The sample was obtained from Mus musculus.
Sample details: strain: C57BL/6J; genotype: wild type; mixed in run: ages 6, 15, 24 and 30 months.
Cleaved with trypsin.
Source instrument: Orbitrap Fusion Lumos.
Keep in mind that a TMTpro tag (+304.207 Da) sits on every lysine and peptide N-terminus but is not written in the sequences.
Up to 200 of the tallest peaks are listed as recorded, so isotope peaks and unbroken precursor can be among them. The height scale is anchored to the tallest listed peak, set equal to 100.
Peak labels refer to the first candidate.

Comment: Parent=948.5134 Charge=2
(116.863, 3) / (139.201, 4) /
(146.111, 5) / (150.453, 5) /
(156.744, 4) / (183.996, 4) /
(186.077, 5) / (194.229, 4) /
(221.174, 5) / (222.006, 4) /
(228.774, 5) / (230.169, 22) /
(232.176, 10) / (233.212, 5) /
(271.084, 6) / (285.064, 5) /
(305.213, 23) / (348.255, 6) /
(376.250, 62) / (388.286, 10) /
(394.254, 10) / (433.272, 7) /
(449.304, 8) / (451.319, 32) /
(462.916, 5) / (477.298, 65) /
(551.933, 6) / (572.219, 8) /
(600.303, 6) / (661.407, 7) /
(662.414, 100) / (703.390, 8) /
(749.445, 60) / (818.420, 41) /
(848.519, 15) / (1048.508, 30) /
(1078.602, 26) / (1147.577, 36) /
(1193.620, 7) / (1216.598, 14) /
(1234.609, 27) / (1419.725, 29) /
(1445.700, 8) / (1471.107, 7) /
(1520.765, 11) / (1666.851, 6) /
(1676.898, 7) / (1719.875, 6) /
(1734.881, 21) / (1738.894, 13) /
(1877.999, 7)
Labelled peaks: intact tag (305.213), a1 (348.255), b1 (376.250), a2 (449.304), y1 (451.319), b2 (477.298), internal PEDTE (572.219), y3 (662.414), b4 (703.390), y4 (749.445), b5 (818.420), y5 (848.519), b7 (1048.508), y7 (1078.602), b8 (1147.577), y8 (1193.620), b9-H2O (1216.598), b9 (1234.609), y10 (1419.725), b11 (1445.700), y11 (1520.765)
Call: ATPEDTEVSPNK - firm, 99%
Molecular formula: C69[13C]14H136N16[15N]4O29 | Mass error: -0.6 ppm | Intensity explained: 74% | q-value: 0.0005 | Specificity: one end was not made by the enzyme | Residues the ladder does not order: P3-E4, T6-E7, P10-N11